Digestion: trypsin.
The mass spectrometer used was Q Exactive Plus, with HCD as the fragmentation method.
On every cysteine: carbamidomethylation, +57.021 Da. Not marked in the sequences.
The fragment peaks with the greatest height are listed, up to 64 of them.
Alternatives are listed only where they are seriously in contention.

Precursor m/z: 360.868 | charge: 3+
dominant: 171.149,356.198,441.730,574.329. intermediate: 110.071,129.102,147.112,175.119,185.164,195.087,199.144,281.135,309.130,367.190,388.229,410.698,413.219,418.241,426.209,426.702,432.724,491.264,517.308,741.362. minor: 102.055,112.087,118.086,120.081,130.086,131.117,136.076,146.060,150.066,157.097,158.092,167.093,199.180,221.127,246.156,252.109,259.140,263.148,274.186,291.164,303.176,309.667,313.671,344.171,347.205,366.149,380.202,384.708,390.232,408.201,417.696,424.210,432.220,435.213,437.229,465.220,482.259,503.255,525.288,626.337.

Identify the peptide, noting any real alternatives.
- VVGGGHGVAATR [0.99]

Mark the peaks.
110.071 [imm. H] | 112.087 [imm. R-NH3] | 129.102 [int(VG-CO)] | 157.097 [int(VG)] | 158.092 [y1-NH3] | 167.093 [int(GH-CO)] | 171.149 [a2] | 175.119 [y1] | 195.087 [int(GH)] | 199.144 [b2] | 252.109 [int(GGH)] | 259.140 [y2-NH3] | 309.130 [int(GGGH)] | 347.205 [y3] | 356.198 [y7++] | 384.708 [y8++] | 413.219 [y9++] | 418.241 [y4] | 432.724 [y10-H2O++] | 441.730 [y10++] | 482.259 [y11-H2O++] | 491.264 [y11++] | 517.308 [y5] | 574.329 [y6]
Probably co-isolated: VIQDTHNVR, 3+, precursor 361.20. Ions: 274.186 [y2] | 388.229 [y3] | 525.288 [y4] | 626.337 [y5] | 741.362 [y6]